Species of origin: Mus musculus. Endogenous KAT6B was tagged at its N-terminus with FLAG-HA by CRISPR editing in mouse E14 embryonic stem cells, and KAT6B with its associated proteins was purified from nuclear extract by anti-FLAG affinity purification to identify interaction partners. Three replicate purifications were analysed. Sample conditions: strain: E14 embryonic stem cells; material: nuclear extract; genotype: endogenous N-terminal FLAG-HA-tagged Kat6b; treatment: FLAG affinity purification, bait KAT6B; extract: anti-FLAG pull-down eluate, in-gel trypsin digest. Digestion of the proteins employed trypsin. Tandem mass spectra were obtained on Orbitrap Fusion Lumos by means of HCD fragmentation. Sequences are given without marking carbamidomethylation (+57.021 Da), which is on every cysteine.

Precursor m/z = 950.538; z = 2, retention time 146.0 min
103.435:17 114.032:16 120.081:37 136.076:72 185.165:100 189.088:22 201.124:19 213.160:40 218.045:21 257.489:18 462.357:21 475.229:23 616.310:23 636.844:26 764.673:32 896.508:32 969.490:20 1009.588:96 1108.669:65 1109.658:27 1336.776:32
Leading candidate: VLSTYDIVITTYSLLAK 90%
Molecular formula: C89H146N18O27; Calculated mass: 1899.0605 Da; Matched intensity: 63%; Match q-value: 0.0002; Protein: Transcription termination factor 2 (Ttf2, Q5NC05); Position in protein: 661-677; Neutral mass: 1899.061 Da
Labelled peaks:
ion	m/z
a2	185.165
y9	1009.588
imm. Y	136.076
y10	1108.669
b2	213.160
y12	1336.776
y8	896.508
int. ST	189.088
y2-NH3	201.124